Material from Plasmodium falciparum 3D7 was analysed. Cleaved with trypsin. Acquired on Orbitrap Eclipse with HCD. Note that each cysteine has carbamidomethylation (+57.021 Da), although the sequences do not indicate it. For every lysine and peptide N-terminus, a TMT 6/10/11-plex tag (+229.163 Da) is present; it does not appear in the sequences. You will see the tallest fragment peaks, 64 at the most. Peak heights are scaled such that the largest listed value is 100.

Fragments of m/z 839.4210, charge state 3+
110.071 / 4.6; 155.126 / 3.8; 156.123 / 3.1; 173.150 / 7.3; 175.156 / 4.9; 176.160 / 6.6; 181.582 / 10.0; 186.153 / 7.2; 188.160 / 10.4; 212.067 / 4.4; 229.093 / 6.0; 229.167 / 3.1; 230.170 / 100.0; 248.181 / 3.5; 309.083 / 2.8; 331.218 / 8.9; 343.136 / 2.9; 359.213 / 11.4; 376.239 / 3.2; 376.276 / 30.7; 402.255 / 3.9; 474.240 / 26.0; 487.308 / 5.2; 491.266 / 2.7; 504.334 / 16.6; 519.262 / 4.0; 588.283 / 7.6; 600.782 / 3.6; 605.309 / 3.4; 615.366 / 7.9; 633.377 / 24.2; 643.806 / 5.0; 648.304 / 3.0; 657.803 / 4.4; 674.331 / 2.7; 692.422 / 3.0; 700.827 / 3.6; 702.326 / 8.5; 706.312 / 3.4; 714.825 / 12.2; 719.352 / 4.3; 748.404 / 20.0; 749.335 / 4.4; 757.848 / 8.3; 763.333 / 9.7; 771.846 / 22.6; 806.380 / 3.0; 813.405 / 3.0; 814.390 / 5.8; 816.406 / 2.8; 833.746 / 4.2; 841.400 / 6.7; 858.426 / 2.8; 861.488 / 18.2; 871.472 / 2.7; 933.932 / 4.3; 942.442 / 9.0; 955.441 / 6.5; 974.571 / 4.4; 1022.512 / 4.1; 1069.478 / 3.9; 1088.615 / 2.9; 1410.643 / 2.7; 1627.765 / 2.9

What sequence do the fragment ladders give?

The neutral mass calculated from the precursor m/z 839.4210 and charge 3+ is 2515.241 Da.

Starting from water plus a proton (19.018), the y series reads from the C-terminus:
y1 376.276: +357.258 = K(+229.16)
y2 504.334: +128.058 = Q
y3 633.377: +129.043 = E
y4 748.404: +115.027 = D
y5 861.488: +113.084 = L/I
y6 974.571: +113.083 = L/I
y7 1088.615: +114.044 = N
The gap from the last y ion to the whole peptide (MH+) is 1427.63, which corresponds to an open gap

b ions, from the N-terminus, starting at a proton (1.007):
b1 359.213: +358.206 = E with the terminal +229.16
b2 474.240: +115.027 = D
b3 588.283: +114.043 = N
b4 702.326: +114.043 = N
b5 858.426: +156.100 = R

Joining the ladders at b 858.426 and y 1088.615: 570.21 = an open gap

What the steps support is EDNNR{570.21}NLLDEQK; they leave the rest open. L = Leu or Ile.

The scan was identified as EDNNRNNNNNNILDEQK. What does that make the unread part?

570.21 Da is NNNNN, whose residues add up to 570.215.
Calculated mass 2515.242 Da; observed 2515.241 Da.

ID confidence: 0.99
Matched peaks:
229.093,internal-NN
230.170,tag ion
331.218,a1
343.136,internal-NNN
359.213,b1
376.276,y1
474.240,b2
487.308,y2-NH3
504.334,y2
588.283,b3
600.782,b8 2+
615.366,y3-H2O
633.377,y3
657.803,b9 2+
674.331,a4
702.326,b4
706.312,b10-NH3 2+
714.825,b10 2+
748.404,y4
763.333,b11-NH3 2+
771.846,b11 2+
833.746,precursor-NH3 3+
841.400,b5-NH3
858.426,b5
861.488,y5
933.932,b14-NH3 2+
942.442,b14 2+
955.441,b6-NH3
974.571,y6
1069.478,b7-NH3
1088.615,y7
1410.643,b10-H2O